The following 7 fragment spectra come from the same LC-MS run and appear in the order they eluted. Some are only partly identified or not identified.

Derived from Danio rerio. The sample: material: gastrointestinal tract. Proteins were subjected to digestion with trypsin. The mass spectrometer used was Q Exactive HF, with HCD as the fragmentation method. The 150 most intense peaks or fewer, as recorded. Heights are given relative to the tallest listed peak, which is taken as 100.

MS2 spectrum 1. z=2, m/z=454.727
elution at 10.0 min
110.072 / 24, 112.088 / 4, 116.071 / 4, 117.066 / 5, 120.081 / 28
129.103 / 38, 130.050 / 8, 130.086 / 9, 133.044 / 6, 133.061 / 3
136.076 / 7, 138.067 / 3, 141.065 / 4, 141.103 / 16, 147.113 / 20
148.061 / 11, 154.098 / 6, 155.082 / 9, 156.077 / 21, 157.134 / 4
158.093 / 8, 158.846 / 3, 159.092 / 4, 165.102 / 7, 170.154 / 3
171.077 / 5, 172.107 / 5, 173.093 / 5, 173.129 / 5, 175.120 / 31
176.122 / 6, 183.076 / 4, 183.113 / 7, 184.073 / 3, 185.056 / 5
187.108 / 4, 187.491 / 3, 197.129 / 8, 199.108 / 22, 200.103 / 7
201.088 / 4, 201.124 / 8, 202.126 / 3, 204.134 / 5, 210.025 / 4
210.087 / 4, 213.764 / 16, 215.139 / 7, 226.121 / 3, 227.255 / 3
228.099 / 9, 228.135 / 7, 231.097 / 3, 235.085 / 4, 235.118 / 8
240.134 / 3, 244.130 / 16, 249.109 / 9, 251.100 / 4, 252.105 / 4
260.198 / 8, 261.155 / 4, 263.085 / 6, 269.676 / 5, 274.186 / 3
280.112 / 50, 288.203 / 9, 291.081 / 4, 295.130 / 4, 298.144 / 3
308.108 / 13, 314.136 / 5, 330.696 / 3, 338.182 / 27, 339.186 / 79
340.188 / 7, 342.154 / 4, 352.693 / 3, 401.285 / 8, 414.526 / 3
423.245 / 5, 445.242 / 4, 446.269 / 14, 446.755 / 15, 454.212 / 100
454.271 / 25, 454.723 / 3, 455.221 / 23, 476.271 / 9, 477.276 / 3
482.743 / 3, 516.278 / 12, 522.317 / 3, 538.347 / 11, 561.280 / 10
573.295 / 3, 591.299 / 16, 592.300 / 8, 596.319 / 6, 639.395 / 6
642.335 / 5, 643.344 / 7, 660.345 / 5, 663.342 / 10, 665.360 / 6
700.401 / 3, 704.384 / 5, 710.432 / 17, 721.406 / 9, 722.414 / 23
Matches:
#1 HPTPQVTE (prob. 0.65)
#2 other (prob. 0.35)
Assignments: imm(H) 110.07, y_1 148.06, b_5 561.28, y_2 249.11, b_2 235.12, y_1-H2O 130.05, b_6-H2O 642.34, b_6 660.35, y_5 573.30, y_2-H2O 231.10

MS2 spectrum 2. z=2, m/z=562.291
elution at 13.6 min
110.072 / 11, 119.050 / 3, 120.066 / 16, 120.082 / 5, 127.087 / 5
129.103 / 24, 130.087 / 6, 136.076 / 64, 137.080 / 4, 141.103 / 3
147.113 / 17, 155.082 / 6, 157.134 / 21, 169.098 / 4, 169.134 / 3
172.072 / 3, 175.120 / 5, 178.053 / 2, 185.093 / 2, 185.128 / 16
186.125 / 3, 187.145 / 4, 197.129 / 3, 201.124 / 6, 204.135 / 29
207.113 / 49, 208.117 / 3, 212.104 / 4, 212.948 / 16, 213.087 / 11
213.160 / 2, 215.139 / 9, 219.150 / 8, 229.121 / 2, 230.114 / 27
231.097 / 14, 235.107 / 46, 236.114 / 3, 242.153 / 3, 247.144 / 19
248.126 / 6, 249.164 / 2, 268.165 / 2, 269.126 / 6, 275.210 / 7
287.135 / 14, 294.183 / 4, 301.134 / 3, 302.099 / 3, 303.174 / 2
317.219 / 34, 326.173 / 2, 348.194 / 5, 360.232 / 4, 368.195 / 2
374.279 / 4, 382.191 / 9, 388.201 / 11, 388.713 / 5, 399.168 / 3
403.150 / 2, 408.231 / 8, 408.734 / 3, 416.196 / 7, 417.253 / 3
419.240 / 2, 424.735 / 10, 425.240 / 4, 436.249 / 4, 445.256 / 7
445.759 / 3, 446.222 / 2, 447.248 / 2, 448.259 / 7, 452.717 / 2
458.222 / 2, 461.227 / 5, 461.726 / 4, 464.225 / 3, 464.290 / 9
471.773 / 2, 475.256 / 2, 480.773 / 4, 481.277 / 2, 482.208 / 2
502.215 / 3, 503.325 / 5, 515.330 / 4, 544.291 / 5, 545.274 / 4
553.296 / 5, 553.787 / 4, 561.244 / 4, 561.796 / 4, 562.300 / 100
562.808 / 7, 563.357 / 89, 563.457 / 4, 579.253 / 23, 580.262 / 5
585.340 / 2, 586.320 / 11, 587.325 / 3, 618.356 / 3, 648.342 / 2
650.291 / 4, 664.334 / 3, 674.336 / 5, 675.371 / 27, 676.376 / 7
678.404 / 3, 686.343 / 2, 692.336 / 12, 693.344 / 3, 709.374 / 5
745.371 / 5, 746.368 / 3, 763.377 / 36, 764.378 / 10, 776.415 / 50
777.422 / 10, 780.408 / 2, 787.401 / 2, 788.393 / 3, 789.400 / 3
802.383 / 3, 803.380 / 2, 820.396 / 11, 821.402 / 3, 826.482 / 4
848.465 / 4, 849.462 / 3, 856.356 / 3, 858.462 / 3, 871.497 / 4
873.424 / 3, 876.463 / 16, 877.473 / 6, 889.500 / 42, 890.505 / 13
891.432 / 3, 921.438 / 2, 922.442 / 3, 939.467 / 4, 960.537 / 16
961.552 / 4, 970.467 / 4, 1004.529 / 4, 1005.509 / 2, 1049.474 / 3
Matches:
#1 IAPHTQDLQT (prob. 0.35)
#2 other (prob. 0.65)
Assignments: b_7 763.38, y_2-H2O 230.11, internal PHTQD 579.25, a_2 157.13, y_1 120.07, b_8 876.46, b_2 185.13, y_2-NH3 231.10, internal PHTQDL 692.34, imm(H) 110.07, b_7 iso1 764.38, b_7++ 382.19, y_2 248.13, b_8 iso1 877.47, prec-H2O++ 553.30, y_8-H2O++ 461.23, internal PHTQD iso1 580.26, b_7-H2O 745.37, b_9 1004.53, prec-NH3++ 553.79, y_8 939.47, y_8-H2O++ iso1 461.73, a_8 848.47, internal PHTQDL iso1 693.34, a_8 iso1 849.46, b_7-H2O iso1 746.37, internal PHTQ 464.23, b_8-H2O 858.46, y_8-NH3 922.44, y_4-H2O 458.22, y_8-H2O 921.44, b_6 648.34, b_4 419.24

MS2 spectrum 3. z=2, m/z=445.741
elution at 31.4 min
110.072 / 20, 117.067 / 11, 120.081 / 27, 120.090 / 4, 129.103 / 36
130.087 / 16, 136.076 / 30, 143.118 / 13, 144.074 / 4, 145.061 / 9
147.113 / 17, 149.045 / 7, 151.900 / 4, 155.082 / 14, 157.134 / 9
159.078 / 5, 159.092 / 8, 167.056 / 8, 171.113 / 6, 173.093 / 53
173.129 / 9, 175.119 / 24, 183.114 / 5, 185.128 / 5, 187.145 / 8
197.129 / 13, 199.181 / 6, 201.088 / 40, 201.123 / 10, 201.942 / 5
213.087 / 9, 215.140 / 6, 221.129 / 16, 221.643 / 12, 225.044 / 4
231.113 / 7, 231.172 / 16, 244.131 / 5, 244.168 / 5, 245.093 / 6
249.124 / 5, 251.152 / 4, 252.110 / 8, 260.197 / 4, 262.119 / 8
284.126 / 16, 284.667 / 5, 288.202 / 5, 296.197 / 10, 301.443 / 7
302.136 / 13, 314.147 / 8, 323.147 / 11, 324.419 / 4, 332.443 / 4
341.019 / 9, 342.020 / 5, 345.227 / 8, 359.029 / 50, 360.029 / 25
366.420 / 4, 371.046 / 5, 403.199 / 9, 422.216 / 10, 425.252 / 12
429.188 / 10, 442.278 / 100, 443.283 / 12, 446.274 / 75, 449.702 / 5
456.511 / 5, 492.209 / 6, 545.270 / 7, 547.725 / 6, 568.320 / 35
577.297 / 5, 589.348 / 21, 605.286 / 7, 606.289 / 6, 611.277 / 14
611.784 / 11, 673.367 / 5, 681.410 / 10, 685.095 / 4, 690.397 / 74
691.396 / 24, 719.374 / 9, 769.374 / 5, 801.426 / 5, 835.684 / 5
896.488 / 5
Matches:
#1 AETFPGIR (prob. 0.99)
Source protein: Acyltransferase (mogat3b, A2BHM7)
Termini: one end was not made by the enzyme
Stretches of unproven order: A1-E2
Assignments: y_4 442.28, y_6 690.40, a_2 173.09, b_2 201.09, imm(F) 120.08, y_1 175.12, y_6 iso1 691.40, y_5 589.35, b_3-H2O 284.13, b_3 302.14, y_4++ 221.64, y_4-NH3 425.25, y_4 iso1 443.28, internal TFPG 403.20, y_3 345.23, y_7-H2O 801.43, y_6-NH3 673.37, y_2 288.20

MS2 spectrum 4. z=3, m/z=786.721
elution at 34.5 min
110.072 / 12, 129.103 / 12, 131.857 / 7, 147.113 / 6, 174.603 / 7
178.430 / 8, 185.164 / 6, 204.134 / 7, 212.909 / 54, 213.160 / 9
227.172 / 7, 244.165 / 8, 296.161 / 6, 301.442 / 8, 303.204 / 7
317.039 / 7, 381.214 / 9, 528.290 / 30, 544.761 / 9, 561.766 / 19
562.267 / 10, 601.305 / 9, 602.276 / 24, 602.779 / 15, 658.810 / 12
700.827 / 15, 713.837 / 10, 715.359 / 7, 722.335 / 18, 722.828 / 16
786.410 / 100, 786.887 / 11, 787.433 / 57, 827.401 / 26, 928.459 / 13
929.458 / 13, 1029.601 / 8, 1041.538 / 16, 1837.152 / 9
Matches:
#1 DPSDPDRPSVHIITPSDPQQR as its M+1 isotope (prob. 0.90)
Source protein: Kynureninase (kynu, A0A0R4IQY2)
Stretches of unproven order: D1-H11, P15-D17, P18-R21
Assignments: y_4 528.29, y_7 827.40, b_11++ 602.28, y_9 1041.54, b_11++ iso1 602.78, y_8 iso1 929.46, y_8 928.46, imm(H) 110.07, b_12++ 658.81, b_13++ 715.36

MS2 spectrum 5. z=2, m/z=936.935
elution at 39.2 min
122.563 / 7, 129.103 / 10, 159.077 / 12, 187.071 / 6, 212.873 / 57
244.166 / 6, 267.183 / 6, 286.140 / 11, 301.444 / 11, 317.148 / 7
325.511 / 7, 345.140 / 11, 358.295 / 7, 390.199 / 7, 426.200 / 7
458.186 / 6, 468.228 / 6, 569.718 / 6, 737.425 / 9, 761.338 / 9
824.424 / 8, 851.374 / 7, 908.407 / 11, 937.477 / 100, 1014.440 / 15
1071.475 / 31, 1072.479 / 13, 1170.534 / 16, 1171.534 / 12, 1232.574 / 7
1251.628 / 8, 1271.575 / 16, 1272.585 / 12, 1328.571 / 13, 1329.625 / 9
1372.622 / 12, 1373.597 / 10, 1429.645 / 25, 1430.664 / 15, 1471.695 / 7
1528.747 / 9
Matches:
#1 GTGEVTGTVYFNQEGE[+57.0215]K (prob. 0.70)
#2 other (prob. 0.30)
Assignments: y_8 1071.48, y_12 1429.65, y_9 1170.53, y_10 1271.58, y_8 iso1 1072.48, b_2 159.08, y_10 iso1 1272.59, y_9 iso1 1171.53, y_7 908.41, b_4 345.14, internal GEV 286.14, y_1-H2O 129.10, y_13 1528.75, y_6 761.34, y_3 390.20, b_5-H2O 426.20

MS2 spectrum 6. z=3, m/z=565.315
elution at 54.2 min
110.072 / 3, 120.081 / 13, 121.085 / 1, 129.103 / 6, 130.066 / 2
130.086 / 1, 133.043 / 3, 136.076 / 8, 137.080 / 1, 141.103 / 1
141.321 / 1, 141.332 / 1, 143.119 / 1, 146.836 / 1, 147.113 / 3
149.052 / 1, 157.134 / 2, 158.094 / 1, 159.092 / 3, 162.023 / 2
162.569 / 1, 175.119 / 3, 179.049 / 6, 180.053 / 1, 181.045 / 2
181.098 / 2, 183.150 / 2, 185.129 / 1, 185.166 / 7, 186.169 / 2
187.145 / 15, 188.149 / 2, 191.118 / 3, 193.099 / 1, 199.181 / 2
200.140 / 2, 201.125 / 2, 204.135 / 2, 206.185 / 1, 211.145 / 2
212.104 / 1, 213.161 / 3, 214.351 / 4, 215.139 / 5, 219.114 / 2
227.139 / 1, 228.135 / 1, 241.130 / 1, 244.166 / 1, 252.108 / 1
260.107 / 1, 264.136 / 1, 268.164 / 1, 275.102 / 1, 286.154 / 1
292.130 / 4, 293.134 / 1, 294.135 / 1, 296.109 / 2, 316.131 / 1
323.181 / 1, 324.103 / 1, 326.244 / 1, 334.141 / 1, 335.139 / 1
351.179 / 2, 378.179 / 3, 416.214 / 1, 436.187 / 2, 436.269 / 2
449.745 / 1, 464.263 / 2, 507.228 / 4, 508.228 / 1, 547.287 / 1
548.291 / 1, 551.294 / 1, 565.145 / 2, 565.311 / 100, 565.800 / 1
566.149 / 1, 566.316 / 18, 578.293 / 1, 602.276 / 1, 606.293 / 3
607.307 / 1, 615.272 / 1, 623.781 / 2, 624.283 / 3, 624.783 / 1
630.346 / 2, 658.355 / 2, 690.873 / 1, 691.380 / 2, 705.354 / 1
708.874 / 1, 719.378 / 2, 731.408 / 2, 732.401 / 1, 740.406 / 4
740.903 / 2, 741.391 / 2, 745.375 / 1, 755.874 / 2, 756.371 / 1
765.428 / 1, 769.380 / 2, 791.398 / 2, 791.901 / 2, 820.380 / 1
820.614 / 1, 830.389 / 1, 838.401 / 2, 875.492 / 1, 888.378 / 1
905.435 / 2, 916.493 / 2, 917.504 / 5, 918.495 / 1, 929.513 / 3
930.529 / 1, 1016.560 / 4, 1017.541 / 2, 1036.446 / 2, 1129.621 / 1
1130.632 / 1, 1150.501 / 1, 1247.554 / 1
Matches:
#1 TLVGGHISPILVAC[+57.0215]EK (prob. 0.99)
Source protein: 2-hydroxyacyl-CoA lyase 2 (ilvbl, Q6NV04)
Termini: one end was not made by the enzyme
Stretches of unproven order: T1-L2, G4-H6, I7-S8, P9-I10, C14-E15
Assignments: a_2 187.15, y_1-H2O 129.10, b_2 215.14, y_4 507.23, y_14++ 740.41, y_1 147.11, imm(C(cam)) 133.04, imm(H) 110.07, y_5 606.29, y_8 929.51, y_6 719.38, y_14++ iso1 740.90, internal VGGH 351.18, y_3 436.19, a_2 iso1 188.15, y_14-H2O++ 731.41, y_2-NH3++ 130.07, internal GGH 252.11, y_10 iso1 1130.63, b_8 765.43, y_1-NH3 130.09, y_13++ 690.87, y_10 1129.62, y_4 iso1 508.23, internal ILV 326.24

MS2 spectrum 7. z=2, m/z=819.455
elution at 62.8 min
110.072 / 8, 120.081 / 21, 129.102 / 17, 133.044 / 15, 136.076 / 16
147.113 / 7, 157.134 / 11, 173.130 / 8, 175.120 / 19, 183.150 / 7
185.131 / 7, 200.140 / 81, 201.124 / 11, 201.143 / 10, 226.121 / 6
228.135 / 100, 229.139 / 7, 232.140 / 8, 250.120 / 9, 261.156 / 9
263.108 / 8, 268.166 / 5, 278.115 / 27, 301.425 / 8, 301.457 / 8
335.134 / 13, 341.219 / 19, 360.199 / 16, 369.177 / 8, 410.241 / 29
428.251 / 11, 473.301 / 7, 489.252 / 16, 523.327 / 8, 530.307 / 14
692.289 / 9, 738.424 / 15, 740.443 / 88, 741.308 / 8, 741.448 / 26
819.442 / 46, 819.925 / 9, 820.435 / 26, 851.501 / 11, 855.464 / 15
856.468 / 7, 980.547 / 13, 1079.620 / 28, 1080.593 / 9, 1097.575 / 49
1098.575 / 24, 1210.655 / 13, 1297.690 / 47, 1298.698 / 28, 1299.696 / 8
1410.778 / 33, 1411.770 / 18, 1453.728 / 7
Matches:
#1 [+57.0215]-AVISINQDPLGIQGR (prob. 0.70)
#2 other (prob. 0.30)
Assignments: b_2 228.14, y_7 740.44, a_2 200.14, y_10 1097.58, y_12 1297.69, y_13 1410.78, b_4-H2O 410.24, y_12 iso1 1298.70, y_7 iso1 741.45, y_10 iso1 1098.58, b_3 341.22, y_1 175.12, y_13 iso1 1411.77, y_3 360.20, y_8 855.46, y_5 530.31, y_11 1210.66, internal IS 201.12, b_4 428.25, a_2 iso1 201.14, y_2 232.14, internal IS-CO 173.13, y_12 iso2 1299.70, b_5-H2O 523.33, b_2 iso1 229.14, y_8 iso1 856.47, internal PLG 268.17